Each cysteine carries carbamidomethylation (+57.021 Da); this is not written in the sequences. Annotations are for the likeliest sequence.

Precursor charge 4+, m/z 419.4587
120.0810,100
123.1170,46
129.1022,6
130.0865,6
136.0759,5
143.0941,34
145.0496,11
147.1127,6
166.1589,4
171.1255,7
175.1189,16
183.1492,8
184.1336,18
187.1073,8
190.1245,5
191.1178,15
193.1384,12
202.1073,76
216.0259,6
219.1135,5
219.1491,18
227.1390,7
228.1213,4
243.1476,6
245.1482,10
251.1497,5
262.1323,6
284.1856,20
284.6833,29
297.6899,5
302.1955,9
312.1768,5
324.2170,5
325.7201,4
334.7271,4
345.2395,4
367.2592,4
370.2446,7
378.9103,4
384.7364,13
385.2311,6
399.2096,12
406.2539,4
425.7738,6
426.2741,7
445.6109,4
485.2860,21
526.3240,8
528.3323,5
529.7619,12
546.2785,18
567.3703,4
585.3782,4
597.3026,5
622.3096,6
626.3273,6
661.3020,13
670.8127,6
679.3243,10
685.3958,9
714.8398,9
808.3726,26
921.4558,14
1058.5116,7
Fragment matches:
120.0810,Imm-F
808.3726,y6
219.1491,a2
546.2785,y4
175.1189,y1
921.4558,y7
661.3020,y5
529.7619,y8²⁺
399.2096,y3
679.3243,y11²⁺
714.8398,y12²⁺
1058.5116,y8
670.8127,y11-NH3²⁺
312.1768,y2
Potential peptides:
- VFANGQHLFDFSHR: firm, 99%
PTMs: none; Chemical formula: C77H107N23O20; Theoretical neutral mass: 1673.8063 Da; Mass error: -0.3 ppm; Matched intensity: 34%; From protein: Galectin-4 (Lgals4, Q8K419); Location: 290-303; Stretches of unproven order: V1-F2, N4-Q6

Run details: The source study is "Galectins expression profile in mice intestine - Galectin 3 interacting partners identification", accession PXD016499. Species: Mus musculus. Sample conditions: strain: C57BL/6; material: jejunum enterocytes. The digest was prepared with trypsin. Fragmentation: HCD.